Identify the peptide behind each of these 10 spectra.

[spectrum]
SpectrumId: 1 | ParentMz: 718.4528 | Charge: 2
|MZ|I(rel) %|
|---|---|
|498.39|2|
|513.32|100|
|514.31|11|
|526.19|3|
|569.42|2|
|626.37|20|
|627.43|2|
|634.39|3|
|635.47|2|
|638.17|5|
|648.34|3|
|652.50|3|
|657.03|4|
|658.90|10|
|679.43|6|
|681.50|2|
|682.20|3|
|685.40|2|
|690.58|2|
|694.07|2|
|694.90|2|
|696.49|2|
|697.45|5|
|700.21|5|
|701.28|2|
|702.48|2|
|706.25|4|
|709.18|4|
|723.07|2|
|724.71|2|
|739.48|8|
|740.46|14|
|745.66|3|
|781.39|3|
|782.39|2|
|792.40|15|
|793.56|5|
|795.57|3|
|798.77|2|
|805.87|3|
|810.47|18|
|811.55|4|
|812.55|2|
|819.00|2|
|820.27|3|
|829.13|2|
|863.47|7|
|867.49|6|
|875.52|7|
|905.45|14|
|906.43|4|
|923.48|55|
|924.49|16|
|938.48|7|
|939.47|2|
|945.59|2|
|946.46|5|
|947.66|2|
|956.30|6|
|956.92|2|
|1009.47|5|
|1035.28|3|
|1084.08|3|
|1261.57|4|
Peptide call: LSLIAAQLIPQIR
Est. probability: 0.99
Other possibilities: n/a
Cleavages seen: 5 of 12
Protein match: V-type proton ATPase subunit E (BEMITA_LOCUS3515, A0A9P0EYC2)
Taxon: Bemisia tabaci
Annotation:
513.32,y4
923.48,b9
626.37,y5
810.47,b8
924.49,b9 iso1
792.40,b8-H2O
905.45,b9-H2O
514.31,y4 iso1
739.48,y6
938.48,y8
679.43,b7-H2O
867.49,y7
697.45,b7
811.55,b8 iso1
906.43,b9-H2O iso1
627.43,y5 iso1
498.39,b5
569.42,b6
939.47,y8 iso1

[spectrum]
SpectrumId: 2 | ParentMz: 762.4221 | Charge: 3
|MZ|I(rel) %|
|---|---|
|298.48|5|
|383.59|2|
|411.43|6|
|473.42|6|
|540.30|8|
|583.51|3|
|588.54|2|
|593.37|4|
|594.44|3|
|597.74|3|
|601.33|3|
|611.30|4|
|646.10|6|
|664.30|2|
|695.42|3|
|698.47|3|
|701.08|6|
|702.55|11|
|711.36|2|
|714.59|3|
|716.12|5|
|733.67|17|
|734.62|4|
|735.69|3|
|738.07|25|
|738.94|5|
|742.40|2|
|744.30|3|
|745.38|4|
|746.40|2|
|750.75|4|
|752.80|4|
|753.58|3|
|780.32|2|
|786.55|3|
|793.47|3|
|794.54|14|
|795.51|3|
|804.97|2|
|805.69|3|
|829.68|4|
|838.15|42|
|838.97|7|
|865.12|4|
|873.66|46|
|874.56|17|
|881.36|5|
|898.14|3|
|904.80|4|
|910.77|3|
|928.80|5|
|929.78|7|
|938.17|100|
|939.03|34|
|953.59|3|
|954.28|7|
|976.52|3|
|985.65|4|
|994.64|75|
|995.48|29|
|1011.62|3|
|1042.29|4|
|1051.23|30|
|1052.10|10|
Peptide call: SPILEASIALDEANFLKPTQK
Est. probability: 0.90
Other possibilities: n/a
Cleavages seen: 13 of 20
Annotation:
938.17,y17++
994.64,y18++
873.66,y16++
838.15,y15++
1051.23,y19++
738.07,y13++
733.67,y20+++
794.54,y14++
702.55,y12++
540.30,b5
473.42,y4
646.10,y11++
411.43,b4
698.47,b7
714.59,y6
588.54,y10++

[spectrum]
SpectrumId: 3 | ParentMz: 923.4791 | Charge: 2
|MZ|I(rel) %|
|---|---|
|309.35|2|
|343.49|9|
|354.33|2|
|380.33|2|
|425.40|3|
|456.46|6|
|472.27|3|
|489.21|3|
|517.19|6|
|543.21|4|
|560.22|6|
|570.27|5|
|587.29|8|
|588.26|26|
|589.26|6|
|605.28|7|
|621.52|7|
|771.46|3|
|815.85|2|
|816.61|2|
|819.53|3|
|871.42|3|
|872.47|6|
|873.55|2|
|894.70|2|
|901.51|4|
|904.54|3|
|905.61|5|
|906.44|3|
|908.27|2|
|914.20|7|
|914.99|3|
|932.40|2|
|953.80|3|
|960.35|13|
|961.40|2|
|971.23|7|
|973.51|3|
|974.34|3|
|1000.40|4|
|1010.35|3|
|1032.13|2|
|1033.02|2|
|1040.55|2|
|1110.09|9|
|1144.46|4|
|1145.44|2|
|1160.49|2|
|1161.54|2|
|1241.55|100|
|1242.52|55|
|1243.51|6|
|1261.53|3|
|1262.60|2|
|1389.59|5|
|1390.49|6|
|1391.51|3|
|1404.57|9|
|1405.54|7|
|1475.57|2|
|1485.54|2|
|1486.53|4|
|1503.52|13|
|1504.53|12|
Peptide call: AANGGAYPPDLSYIIPAR
Est. probability: 0.90
Other possibilities: n/a
Cleavages seen: 7 of 17
Protein match: Cytochrome c1 (BEMITA_LOCUS985, A0A9N9ZZY1)
Taxon: Bemisia tabaci
Annotation:
1241.55,y11
1242.52,y11 iso1
588.26,b7-NH3
1503.52,b15
1504.53,b15 iso1
1404.57,y12
587.29,b7-H2O
914.20,b10
605.28,b7
1405.54,y12 iso1
589.26,b7-NH3 iso1
1390.49,b14
1144.46,y10
1486.53,b15-NH3
819.53,y7
1391.51,b14 iso1
1010.35,b11-NH3
932.40,y8
1485.54,b15-H2O
1145.44,y10 iso1

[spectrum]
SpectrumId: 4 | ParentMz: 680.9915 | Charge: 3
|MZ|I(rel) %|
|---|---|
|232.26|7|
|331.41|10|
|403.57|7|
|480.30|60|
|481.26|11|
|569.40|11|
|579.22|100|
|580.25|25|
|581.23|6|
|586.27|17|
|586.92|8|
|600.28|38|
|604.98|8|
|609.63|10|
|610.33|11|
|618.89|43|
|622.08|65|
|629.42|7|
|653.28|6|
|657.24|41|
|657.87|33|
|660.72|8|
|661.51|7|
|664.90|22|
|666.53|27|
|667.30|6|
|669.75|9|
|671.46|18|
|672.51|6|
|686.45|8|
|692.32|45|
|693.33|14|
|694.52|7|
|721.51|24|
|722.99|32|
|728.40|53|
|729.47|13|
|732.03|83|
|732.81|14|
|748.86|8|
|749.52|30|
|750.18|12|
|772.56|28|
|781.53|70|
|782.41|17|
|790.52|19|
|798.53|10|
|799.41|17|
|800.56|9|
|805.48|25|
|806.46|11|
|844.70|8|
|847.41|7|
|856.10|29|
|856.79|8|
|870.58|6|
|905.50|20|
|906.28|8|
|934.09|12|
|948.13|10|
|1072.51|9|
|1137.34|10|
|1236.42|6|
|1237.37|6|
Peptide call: KGTQETLDC[Methylthio]DVLLVC[Methylthio]VGR
Est. probability: 0.99
Other possibilities: n/a
Cleavages seen: 9 of 17
Protein match: Dihydrolipoyl dehydrogenase (BEMITA_LOCUS11262, A0A7S5HGS6)
Taxon: Bemisia tabaci
Annotation:
579.22,y5
732.03,b13++
781.53,b14++
480.30,y4
692.32,y6
618.89,b11++
722.99,b13-H2O++
749.52,y13++
856.10,b15++
772.56,b14-H2O++
666.53,b12-H2O++
805.48,y7
580.25,y5 iso1
905.50,b16++
693.33,y6 iso1
934.09,b17++
569.40,b10++
806.46,y7 iso1
481.26,y4 iso1
331.41,y3
948.13,y17-H2O++
1137.34,b10
403.57,y7++
232.26,y2
1236.42,b11

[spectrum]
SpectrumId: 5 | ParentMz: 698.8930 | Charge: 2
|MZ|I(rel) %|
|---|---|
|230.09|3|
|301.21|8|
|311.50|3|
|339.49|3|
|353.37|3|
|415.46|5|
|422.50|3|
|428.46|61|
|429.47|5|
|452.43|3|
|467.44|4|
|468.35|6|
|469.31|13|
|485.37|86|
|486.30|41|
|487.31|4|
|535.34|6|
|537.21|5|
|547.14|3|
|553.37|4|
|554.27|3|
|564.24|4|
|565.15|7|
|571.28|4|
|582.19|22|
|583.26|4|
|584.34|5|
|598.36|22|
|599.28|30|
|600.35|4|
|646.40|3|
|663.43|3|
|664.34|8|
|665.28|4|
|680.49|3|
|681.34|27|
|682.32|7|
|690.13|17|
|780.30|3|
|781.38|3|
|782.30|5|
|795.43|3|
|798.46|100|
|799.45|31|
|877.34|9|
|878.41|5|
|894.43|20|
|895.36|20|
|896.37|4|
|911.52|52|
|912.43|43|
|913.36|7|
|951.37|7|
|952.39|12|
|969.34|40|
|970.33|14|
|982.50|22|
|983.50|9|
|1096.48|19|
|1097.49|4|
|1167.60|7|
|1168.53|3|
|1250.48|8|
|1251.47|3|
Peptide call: NDANAIVTLGPALK
Est. probability: 0.99
Other possibilities: n/a
Cleavages seen: 9 of 13
Annotation:
798.46,y8
485.37,y5
428.46,y4
911.52,y9
969.34,b10
599.28,b6
681.34,b7-NH3 or y7-H2O
582.19,b6-NH3
598.36,y6
982.50,y10
895.36,b9-NH3
894.43,b9-H2O or y9-NH3
1096.48,y11
690.13,p-H2O++
970.33,b10 iso1
469.31,b5-NH3
952.39,b10-NH3
983.50,y10 iso1
301.21,b3
1250.48,b13
1167.60,y12
951.37,b10-H2O
429.47,y4 iso1
782.30,b8-NH3
584.34,y12++
583.26,b6-NH3 iso1
896.37,b9-NH3 iso1
600.35,b6 iso1
1097.49,y11 iso1
571.28,a6
1168.53,y12 iso1
1251.47,b13 iso1
230.09,b2

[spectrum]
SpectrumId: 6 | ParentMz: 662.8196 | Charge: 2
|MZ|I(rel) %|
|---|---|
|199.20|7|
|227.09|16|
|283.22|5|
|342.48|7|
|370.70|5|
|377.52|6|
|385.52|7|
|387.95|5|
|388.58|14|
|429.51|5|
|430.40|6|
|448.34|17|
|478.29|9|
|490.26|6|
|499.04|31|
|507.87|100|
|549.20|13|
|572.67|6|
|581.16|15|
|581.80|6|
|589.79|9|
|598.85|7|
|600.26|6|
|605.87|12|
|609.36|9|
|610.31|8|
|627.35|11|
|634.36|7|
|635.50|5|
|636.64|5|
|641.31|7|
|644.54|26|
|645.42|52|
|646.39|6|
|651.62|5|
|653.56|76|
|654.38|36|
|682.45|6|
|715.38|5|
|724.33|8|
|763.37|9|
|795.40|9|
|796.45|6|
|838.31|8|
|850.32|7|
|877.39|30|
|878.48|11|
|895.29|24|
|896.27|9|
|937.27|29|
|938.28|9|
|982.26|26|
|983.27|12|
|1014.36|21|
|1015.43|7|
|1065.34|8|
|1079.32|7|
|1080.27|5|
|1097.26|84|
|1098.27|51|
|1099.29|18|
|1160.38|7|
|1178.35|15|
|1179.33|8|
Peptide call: YFHNEMDKLK
Est. probability: 0.99
Other possibilities: n/a
Cleavages seen: 7 of 9
Protein match: Inosine-5'-monophosphate dehydrogenase (BEMITA_LOCUS347, A0A7S5HG01)
Taxon: Bemisia tabaci
Annotation:
507.87,y8++
653.56,p-H2O++
877.39,y7
937.27,b7
1014.36,y8
448.34,b3
1178.35,b9
878.48,y7 iso1
589.79,b9++
763.37,y6
938.28,b7 iso1
1179.33,b9 iso1
1065.34,b8
634.36,y5
1015.43,y8 iso1
1160.38,b9-H2O
283.22,a2

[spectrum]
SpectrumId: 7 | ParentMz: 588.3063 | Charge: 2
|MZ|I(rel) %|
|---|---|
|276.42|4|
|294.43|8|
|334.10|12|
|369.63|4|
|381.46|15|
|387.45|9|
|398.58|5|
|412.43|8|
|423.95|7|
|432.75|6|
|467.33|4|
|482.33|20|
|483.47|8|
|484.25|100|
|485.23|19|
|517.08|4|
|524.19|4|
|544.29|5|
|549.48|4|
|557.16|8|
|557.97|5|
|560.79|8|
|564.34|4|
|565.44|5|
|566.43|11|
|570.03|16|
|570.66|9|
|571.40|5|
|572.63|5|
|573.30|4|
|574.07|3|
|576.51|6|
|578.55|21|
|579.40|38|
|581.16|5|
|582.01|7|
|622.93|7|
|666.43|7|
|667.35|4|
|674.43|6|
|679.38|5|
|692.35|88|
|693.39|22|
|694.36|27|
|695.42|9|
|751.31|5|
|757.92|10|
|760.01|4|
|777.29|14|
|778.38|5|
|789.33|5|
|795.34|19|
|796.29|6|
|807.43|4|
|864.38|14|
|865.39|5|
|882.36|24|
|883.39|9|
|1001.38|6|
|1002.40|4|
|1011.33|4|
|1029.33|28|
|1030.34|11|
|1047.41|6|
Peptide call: [Gln->pyro-Glu]-QTRDPITSFK
Est. probability: 0.99
Other possibilities: n/a
Cleavages seen: 7 of 9
Annotation:
484.25,b4
692.35,y6
579.40,p-H2O++
1029.33,b9
694.36,b6
882.36,b8
693.39,y6 iso1
482.33,y4
485.23,b4 iso1
795.34,b7
864.38,b8-H2O
777.29,b7-H2O
1030.34,b9 iso1
695.42,b6 iso1
883.39,b8 iso1
483.47,y4 iso1
796.29,b7 iso1
674.43,y6-H2O
789.33,y7-H2O
581.16,b5
1011.33,b9-H2O
807.43,y7
564.34,b5-NH3

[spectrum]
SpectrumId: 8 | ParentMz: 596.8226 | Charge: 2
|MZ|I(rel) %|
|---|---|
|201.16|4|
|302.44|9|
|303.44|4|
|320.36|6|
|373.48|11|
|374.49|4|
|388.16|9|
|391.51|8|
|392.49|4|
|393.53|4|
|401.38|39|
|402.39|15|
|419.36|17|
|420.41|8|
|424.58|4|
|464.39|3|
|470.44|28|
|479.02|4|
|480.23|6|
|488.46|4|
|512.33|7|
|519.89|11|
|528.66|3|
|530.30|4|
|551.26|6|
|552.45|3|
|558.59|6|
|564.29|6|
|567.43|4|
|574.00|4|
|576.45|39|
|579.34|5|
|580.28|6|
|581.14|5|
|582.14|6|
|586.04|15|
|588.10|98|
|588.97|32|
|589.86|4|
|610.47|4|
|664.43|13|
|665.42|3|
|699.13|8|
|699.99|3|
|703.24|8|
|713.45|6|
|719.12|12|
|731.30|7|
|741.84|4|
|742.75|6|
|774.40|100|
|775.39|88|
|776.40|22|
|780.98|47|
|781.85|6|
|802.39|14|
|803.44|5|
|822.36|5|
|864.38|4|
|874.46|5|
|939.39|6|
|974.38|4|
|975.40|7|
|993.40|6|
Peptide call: FATVPLPEYR
Est. probability: 0.85
Other possibilities: anything else, probability 0.15
Cleavages seen: 2 of 9
Protein match: Uncharacterized protein (BEMITA_LOCUS8812, A0A9P0AG63)
Taxon: Bemisia tabaci
Annotation:
774.40,y6
588.10,p-H2O++
401.38,b4-H2O
419.36,b4
402.39,b4-H2O iso1
388.16,y6++
564.29,y4
201.16,b2-H2O

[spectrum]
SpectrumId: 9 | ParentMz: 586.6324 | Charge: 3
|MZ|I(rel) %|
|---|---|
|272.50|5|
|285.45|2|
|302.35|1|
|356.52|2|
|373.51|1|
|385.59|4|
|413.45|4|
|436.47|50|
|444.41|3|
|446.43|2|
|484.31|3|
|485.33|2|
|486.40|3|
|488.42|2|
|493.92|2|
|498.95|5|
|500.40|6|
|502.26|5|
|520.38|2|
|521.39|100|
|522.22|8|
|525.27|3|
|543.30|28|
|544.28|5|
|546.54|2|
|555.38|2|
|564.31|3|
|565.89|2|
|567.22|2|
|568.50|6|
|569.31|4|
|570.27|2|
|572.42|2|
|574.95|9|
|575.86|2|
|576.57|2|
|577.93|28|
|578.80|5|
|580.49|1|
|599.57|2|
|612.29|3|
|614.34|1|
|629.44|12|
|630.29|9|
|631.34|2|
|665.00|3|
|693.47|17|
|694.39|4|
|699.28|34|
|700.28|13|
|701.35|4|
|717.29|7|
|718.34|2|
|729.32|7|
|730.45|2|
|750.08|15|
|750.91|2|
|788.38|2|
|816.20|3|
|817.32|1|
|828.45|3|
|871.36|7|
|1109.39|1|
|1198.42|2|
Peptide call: QMLGATDPKDSAPGTIR
Est. probability: 0.99
Other possibilities: n/a
Cleavages seen: 6 of 16
Protein match: Nucleoside diphosphate kinase (BEMITA_LOCUS9747, A0A9P0AE04)
Taxon: Bemisia tabaci
Annotation:
521.39,y10++
699.28,b7-H2O
543.30,y5
693.47,y14++
750.08,y15++
700.28,b7-H2O iso1
629.44,y12++
717.29,b7
544.28,y5 iso1
665.00,y13++
525.27,y5-H2O
484.31,b5-NH3
718.34,b7 iso1

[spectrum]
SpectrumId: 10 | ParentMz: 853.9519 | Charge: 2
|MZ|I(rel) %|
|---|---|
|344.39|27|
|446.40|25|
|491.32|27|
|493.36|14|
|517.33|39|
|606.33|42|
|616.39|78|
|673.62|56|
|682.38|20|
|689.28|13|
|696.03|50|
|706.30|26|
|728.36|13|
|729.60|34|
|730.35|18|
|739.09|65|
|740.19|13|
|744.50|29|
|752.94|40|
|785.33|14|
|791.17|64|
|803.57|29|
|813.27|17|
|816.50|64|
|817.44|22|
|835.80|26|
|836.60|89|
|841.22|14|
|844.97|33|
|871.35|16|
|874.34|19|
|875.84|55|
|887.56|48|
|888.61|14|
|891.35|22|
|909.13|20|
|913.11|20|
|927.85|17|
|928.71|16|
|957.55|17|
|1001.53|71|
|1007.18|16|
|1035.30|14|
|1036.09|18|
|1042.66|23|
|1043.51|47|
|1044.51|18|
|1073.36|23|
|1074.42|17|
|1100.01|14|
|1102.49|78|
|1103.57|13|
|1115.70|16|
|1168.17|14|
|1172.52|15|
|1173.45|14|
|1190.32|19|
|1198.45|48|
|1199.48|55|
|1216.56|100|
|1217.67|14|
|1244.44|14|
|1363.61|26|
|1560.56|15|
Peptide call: DDLFNTNASIVASIVK
Est. probability: 0.99
Other possibilities: n/a
Cleavages seen: 11 of 15
Protein match: Malate dehydrogenase (BEMITA_LOCUS7551, A0A7S5HG64)
Taxon: Bemisia tabaci
Annotation:
1216.56,y12
616.39,y6
1102.49,y11
1001.53,y10
739.09,y14++
816.50,y8
887.56,y9
517.33,y5
729.60,y7
844.97,p-H2O++
491.32,b4
1363.61,y13
706.30,b6
446.40,y4
1073.36,b10-H2O
891.35,b8
817.44,y8 iso1
682.38,y13++
874.34,b8-NH3
1172.52,b11-H2O
1217.67,y12 iso1
1244.44,b12-NH3
888.61,y9 iso1
1173.45,b11-H2O iso1
689.28,b6-NH3
1103.57,y11 iso1

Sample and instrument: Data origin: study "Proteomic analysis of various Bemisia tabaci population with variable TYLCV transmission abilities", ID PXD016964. Biological source: Bemisia tabaci. Adults ground in liquid nitrogen, TCA-acetone precipitation, urea solubilisation, DTT reduction, MMTS blocking, trypsin digestion, SPE desalting; nanoLC C18 on LTQ Orbitrap Velos, top-10 DDA, triplicate injections with blanks. Conditions of this sample: material: whole adult insects; medium: cotton seedlings. The enzyme used for digestion was trypsin. Spectrometer: LTQ Orbitrap Velos. Expect fragment mass errors of up to 0.5 m/z.